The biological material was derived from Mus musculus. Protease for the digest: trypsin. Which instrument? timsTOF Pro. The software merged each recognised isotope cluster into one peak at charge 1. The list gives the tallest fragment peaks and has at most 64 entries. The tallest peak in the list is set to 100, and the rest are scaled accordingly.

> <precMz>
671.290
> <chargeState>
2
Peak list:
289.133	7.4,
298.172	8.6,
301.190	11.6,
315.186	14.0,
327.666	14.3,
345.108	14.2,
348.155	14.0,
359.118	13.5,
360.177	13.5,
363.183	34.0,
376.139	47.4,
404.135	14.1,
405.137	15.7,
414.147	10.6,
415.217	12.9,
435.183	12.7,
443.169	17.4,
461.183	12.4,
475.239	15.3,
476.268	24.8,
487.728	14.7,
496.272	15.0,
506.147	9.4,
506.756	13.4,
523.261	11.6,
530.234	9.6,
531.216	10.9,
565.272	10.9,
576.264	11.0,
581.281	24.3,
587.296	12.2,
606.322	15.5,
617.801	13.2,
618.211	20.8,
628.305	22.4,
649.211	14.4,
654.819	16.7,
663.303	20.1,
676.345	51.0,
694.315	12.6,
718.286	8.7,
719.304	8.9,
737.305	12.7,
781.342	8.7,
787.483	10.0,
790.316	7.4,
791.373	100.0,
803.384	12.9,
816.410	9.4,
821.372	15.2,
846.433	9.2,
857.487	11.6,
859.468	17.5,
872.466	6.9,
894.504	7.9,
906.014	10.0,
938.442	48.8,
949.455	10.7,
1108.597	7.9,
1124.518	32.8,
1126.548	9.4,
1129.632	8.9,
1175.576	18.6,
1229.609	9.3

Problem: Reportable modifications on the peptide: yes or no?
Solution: Yes, it carries carbamidomethylation on C1.

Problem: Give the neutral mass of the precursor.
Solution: 1340.565 Da, the result of (m/z minus 1.00728) times 2.

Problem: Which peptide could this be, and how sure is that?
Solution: C[Carbamidomethyl]GWFDAELSEK
ID confidence: very high
Next best: -

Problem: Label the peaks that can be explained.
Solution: y3 (363.183), a3 (376.139), b3 (404.135), y4 (476.268), y5-H2O (587.296), y6 (676.345), y7 (791.373), y8 (938.442), y9 (1124.518)

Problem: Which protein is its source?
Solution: Phosphoglycerate mutase 2 (Pgam2, O70250), residues 23 to 33.

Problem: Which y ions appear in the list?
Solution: y3, y4, y6, y7, y8 and y9.

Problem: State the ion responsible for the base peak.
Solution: m/z 791.373 represents y7, namely the last 7 residues (DAELSEK), charge 1+.